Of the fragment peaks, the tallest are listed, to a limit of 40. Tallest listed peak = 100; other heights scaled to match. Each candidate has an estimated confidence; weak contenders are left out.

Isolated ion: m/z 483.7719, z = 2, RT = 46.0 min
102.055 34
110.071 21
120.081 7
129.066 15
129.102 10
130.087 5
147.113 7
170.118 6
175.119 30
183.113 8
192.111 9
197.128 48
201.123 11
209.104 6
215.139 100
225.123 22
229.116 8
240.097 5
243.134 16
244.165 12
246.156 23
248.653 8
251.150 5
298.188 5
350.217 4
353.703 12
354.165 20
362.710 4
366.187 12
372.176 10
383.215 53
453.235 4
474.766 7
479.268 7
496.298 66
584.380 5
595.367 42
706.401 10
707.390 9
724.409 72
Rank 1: EIEVIHAR
Probability correct: 0.50
Alternatives: ELEVIHAR, probability 0.50
Annotation, taking the likeliest candidate:
  215.139 a2+
  724.409 y6+
  496.298 y4+
  383.215 y3+
  595.367 y5+
  102.055 a1+
  175.119 y1+
  246.156 y2+
  225.123 b2-H2O+
  110.071 immonium H
  354.165 b3-H2O+
  243.134 b2+
  353.703 y6-H2O++
  366.187 y3-NH3+
  201.123 int EV-CO
  706.401 y6-H2O+
  372.176 b3+
  707.390 y6-NH3+
  248.653 y4++
  229.116 int EV
  479.268 y4-NH3+
  474.766 prec-H2O++
  209.104 int HA
  298.188 y5++
  251.150 int IH
  453.235 b4-H2O+
  362.710 y6++
  350.217 int VIH

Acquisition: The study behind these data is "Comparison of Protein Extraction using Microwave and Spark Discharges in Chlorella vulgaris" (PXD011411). The sample comes from Chlorella vulgaris. Sample details: material: whole cells; treatment: spark discharge; extract: pellet; time: directly processed. The proteins were cleaved with trypsin. Instrument: Q Exactive, HCD.